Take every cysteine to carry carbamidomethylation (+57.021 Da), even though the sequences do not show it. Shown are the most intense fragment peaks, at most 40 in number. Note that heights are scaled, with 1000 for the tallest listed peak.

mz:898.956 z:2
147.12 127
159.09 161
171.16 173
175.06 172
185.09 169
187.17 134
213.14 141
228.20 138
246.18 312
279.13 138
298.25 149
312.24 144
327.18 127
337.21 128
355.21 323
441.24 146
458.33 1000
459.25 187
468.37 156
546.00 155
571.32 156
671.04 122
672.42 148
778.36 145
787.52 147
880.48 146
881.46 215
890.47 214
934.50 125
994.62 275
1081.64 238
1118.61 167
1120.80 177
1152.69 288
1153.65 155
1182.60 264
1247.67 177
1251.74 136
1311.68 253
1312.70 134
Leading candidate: DPM[+15.9949]WVSAPGLLVNPER (prob. 0.90)
PTMs: oxidation on M3; Theoretical neutral mass: 1795.8927 Da; Explained intensity: 23%; Bond coverage: 5 of 15; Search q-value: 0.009
Peak labels:
ion	m/z
y11	1152.69
y9	994.62
y1	175.06
a2	185.09
W immonium	159.09
b4	546.00
y11 13C	1153.65
y8-NH3	880.48
b2	213.14
y12	1251.74

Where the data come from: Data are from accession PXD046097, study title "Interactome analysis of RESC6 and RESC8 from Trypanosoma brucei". Sample: Trypanosoma brucei. Biotin labelling (100 µM, 20 min), mitochondrial isolation, streptavidin bead pulldown, SDS-aided on-bead precipitation and trypsin digestion; nano-LC on a 65 cm CSH C18 column, Orbitrap Fusion Lumos, DDA with HCD and ion trap MS2. Experimental condition: strain: procyclic form 29-13; material: mitochondrial extract; extract: streptavidin pulldown of biotinylated proteins; genotype: RESC6-TurboID, RESC14 RNAi. Digestion enzyme: trypsin. The fragmentation method was HCD, and the measurements were made on Orbitrap Fusion Lumos. Fragments were measured at unit resolution, so match them within 0.5 m/z.